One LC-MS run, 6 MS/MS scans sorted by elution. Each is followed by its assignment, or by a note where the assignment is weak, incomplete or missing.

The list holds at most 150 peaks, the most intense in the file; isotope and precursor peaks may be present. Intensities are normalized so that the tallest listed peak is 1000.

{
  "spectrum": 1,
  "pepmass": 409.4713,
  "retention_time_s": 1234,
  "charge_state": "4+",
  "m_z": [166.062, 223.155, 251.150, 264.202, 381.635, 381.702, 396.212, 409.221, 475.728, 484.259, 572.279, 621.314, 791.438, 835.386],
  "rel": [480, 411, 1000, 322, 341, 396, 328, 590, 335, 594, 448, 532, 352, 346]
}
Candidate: LHLQTGGHAVHAHTR
How sure: 90%
What each peak is:
  223.155 a2
  251.150 b2
  396.212 y7++
  484.259 y4
  572.279 y11++
  621.314 y5
  791.438 y7

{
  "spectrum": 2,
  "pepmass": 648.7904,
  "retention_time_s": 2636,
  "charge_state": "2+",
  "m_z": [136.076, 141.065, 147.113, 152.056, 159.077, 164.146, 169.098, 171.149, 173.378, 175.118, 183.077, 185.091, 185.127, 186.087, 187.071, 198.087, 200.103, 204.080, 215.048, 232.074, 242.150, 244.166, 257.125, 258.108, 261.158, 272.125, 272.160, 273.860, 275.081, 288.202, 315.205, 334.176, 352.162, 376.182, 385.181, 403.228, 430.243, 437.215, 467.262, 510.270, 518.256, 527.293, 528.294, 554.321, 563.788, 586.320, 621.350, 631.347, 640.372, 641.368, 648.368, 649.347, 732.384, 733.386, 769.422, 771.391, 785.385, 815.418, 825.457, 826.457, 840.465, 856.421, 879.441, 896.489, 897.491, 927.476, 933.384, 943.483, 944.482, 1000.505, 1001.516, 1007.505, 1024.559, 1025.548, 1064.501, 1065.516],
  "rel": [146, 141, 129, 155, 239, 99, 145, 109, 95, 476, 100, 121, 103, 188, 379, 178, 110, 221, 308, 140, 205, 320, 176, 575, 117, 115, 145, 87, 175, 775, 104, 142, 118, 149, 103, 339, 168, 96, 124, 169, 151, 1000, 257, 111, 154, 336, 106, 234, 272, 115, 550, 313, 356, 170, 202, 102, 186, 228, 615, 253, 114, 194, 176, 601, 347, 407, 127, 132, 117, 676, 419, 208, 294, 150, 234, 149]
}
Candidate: AC(cam)GGAM(ox)TLDDLR picked at isotope +1
How sure: 99%
What each peak is:
  175.118 y1
  186.087 internal GGA
  204.080 a2
  232.074 b2
  275.081 internal C(cam)GG
  288.202 y2
  403.228 y3
  518.256 y4
  732.384 y6
  733.386 y6 isotope
  943.483 y9-CH4SO
  944.482 y9-CH4SO isotope
  1000.505 y10-CH4SO
  1001.516 y10-CH4SO isotope
  1064.501 y10

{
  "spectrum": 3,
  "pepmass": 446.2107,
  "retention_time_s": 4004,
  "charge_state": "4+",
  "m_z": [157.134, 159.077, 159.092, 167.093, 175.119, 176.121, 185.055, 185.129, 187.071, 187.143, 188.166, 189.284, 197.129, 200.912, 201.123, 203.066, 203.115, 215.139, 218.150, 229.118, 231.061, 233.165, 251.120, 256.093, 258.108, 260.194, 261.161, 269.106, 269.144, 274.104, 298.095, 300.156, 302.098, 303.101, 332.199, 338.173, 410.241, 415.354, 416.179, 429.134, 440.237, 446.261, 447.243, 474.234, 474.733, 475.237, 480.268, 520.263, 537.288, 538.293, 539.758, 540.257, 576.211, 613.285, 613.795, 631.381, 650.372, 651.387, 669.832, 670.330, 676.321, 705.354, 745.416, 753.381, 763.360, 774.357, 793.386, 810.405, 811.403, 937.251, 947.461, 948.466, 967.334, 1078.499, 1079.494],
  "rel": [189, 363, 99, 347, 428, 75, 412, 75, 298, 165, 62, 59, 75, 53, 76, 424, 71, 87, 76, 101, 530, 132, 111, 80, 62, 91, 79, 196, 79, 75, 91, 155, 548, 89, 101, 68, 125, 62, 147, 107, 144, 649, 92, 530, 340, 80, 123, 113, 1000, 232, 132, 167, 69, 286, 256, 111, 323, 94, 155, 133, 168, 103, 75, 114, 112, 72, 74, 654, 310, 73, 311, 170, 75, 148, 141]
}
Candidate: AADDALFMHC(cam)LPAH(cam)R
How sure: 70%
Next best: something unlisted (30%)
What each peak is:
  175.119 y1
  176.121 y1 isotope
  258.108 b3
  269.144 y4++
  300.156 internal DAL
  302.098 internal ADD
  303.101 internal ADD isotope
  332.199 internal ALF
  429.134 internal MHC(cam)
  440.237 y3
  474.234 y7++
  474.733 y7++ isotope
  475.237 y7++ 2nd isotope
  520.263 y4-NH3
  537.288 y4
  538.293 y4 isotope
  539.758 y8++
  540.257 y8++ isotope
  613.285 y9++
  650.372 y5
  669.832 y10++
  670.330 y10++ isotope
  705.354 y11++
  793.386 y6-NH3
  810.405 y6
  811.403 y6 isotope
  947.461 y7
  948.466 y7 isotope
  1078.499 y8
  1079.494 y8 isotope

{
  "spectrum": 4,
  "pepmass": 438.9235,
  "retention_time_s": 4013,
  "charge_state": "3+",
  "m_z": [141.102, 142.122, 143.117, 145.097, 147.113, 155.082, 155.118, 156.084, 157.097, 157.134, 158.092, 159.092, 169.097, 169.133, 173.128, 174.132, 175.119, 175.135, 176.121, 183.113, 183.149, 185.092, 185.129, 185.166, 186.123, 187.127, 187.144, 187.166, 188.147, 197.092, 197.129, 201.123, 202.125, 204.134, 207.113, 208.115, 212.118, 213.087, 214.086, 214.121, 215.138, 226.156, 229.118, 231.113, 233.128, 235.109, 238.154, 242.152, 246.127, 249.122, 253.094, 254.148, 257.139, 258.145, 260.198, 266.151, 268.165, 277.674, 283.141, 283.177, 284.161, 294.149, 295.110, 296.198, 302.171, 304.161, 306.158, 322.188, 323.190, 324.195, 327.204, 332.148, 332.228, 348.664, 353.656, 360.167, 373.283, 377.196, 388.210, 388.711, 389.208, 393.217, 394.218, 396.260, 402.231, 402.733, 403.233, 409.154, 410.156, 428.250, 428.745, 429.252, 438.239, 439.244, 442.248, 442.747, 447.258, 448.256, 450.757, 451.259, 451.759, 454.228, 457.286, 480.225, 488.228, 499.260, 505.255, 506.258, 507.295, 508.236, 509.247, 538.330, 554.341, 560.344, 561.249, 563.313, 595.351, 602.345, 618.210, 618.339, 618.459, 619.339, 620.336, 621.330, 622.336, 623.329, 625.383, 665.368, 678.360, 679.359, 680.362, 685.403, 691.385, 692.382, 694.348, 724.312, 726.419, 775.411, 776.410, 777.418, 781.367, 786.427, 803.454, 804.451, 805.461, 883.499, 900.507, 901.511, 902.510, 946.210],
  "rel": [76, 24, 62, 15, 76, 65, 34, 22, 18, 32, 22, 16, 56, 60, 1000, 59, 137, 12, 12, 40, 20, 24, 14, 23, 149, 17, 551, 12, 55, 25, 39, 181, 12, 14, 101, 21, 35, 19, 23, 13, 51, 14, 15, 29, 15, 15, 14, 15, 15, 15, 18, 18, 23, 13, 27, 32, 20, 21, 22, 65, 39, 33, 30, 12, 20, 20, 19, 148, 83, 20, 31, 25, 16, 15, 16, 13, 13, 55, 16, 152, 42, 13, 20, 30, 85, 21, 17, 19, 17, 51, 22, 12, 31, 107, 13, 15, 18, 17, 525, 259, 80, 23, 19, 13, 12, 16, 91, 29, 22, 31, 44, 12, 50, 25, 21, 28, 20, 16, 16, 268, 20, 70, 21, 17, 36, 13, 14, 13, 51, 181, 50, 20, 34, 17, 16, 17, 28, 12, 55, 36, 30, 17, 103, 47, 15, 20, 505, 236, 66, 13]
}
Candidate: TVTIPK(cam)LQAMR
How sure: 90%
What each peak is:
  158.092 y1-NH3
  173.128 a2
  174.132 a2 isotope
  175.119 y1
  175.135 a2 2nd isotope
  176.121 y1 isotope
  183.113 b2-H2O
  187.144 internal TI-CO
  188.147 internal TI-CO isotope
  197.129 internal TI-H2O
  201.123 b2
  202.125 b2 isotope
  215.138 internal TI
  242.152 internal LQ
  283.177 internal PK(cam)
  284.161 b3-H2O
  302.171 b3
  306.158 y2
  360.167 y3-NH3
  377.196 y3
  396.260 internal IPK(cam)
  402.231 y6++
  402.733 y6++ isotope
  403.233 y6++ 2nd isotope
  442.248 y7-NH3++
  450.757 y7++
  451.259 y7++ isotope
  451.759 y7++ 2nd isotope
  488.228 y4-NH3
  505.255 y4
  506.258 y4 isotope
  507.295 y8++
  595.351 internal PK(cam)LQA
  618.339 y5
  619.339 y5 isotope
  786.427 y6-NH3
  803.454 y6
  804.451 y6 isotope
  805.461 y6 2nd isotope
  900.507 y7
  901.511 y7 isotope
  902.510 y7 2nd isotope

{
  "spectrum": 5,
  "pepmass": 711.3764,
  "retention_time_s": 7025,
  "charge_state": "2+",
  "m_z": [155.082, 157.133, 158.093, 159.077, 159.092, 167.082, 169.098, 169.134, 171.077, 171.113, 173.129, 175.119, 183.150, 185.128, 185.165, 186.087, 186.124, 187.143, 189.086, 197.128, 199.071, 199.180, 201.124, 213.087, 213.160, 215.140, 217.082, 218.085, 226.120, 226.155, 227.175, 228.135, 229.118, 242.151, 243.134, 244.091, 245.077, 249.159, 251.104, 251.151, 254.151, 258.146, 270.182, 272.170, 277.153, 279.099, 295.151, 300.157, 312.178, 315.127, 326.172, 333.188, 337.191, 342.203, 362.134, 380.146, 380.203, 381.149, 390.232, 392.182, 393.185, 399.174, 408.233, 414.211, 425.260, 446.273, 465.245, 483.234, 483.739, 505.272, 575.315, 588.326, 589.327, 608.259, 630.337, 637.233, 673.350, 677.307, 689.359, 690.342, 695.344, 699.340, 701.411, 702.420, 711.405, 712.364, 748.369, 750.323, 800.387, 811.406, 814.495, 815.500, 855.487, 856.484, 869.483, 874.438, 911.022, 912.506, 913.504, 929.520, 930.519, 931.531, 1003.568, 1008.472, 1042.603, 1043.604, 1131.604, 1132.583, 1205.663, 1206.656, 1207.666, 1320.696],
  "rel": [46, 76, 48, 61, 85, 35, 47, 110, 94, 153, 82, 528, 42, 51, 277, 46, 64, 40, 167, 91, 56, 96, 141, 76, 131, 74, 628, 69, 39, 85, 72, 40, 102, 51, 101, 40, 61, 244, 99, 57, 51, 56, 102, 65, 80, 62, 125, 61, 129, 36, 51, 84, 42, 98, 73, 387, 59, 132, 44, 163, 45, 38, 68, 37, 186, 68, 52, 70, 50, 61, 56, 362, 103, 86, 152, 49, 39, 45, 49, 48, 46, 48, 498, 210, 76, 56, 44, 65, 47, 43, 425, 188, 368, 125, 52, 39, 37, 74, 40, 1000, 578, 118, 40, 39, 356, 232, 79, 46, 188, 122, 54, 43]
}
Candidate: TDYIDILYLHR
How sure: 99%
What each peak is:
  158.093 y1-NH3
  175.119 y1
  189.086 a2
  199.071 b2-H2O
  199.180 internal IL-CO
  201.124 internal ID-CO
  217.082 b2
  218.085 b2 isotope
  227.175 internal IL
  229.118 internal ID
  249.159 internal YI-CO
  251.104 internal DY-CO
  251.151 internal LH
  277.153 internal YI
  279.099 internal DY
  295.151 y2-NH3
  312.178 y2
  342.203 internal IDI
  362.134 b3-H2O
  380.146 b3
  381.149 b3 isotope
  392.182 internal DYI
  393.185 internal DYI isotope
  408.233 y3-NH3
  414.211 internal YLH
  425.260 y3
  588.326 y4
  589.327 y4 isotope
  608.259 b5
  701.411 y5
  702.420 y5 isotope
  814.495 y6
  815.500 y6 isotope
  929.520 y7
  930.519 y7 isotope
  931.531 y7 2nd isotope
  1042.603 y8
  1043.604 y8 isotope
  1205.663 y9
  1320.696 y10

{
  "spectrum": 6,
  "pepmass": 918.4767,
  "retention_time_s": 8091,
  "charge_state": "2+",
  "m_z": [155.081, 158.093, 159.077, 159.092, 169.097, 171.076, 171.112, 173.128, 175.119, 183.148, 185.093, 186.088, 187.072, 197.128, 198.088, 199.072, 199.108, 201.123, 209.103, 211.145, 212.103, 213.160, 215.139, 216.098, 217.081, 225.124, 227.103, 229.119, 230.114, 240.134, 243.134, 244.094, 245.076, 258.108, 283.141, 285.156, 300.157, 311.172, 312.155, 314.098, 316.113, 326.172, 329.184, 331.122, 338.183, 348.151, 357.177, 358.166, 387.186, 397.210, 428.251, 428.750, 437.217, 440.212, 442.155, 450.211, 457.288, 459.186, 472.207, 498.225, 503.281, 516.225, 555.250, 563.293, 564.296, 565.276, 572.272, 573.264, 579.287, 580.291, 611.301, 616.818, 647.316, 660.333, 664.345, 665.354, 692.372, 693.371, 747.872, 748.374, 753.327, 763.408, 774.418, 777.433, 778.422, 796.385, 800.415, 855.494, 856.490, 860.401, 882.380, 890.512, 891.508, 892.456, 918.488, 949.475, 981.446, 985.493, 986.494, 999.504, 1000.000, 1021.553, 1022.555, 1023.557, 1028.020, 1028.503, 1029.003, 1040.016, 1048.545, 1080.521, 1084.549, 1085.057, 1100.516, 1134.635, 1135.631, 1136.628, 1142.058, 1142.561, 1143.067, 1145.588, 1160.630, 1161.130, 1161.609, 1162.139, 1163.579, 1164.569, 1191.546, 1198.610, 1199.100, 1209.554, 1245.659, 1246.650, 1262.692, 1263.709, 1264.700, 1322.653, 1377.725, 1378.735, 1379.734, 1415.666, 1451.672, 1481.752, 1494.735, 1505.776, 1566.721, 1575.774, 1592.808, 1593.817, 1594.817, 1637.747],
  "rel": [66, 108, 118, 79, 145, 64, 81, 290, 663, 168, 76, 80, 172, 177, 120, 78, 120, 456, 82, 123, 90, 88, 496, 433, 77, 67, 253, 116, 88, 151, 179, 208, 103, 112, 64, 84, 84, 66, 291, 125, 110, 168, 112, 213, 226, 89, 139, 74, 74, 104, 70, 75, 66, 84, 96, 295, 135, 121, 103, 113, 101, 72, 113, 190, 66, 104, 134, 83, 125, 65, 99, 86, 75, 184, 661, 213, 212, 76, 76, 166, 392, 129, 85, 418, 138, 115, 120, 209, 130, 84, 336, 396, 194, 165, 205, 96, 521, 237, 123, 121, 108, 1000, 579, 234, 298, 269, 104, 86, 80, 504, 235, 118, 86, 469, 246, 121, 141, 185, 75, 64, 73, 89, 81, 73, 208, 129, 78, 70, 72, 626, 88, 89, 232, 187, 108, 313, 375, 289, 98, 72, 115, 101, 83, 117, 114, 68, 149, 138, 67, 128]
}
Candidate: EISQDQIMLITLGSMR picked at isotope +1
How sure: 99%
What each peak is:
  158.093 y1-NH3
  175.119 y1
  215.139 a2
  225.124 b2-H2O
  243.134 b2
  311.172 internal ISQ-H2O
  312.155 b3-H2O
  329.184 internal ISQ
  331.122 internal SQD
  357.177 internal DQI
  440.212 b4-H2O
  450.211 y4
  459.186 internal SQDQ
  563.293 y5
  564.296 y5 isotope
  647.316 y6-NH3
  664.345 y6
  665.354 y6 isotope
  777.433 y7
  796.385 b7-H2O
  890.512 y8
  891.508 y8 isotope
  1021.553 y9
  1022.555 y9 isotope
  1023.557 y9 2nd isotope
  1134.635 y10
  1135.631 y10 isotope
  1136.628 y10 2nd isotope
  1245.659 y11-NH3
  1262.692 y11
  1377.725 y12
  1378.735 y12 isotope
  1379.734 y12 2nd isotope
  1505.776 y13
  1575.774 y14-NH3
  1592.808 y14
  1593.817 y14 isotope
  1594.817 y14 2nd isotope

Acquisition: Taxonomy: Cupriavidus metallidurans CH34. Sample details: medium: Tris-buffered mineral salt medium with sodium gluconate. Digestion: trypsin. Acquired on Orbitrap Exploris 480 with HCD.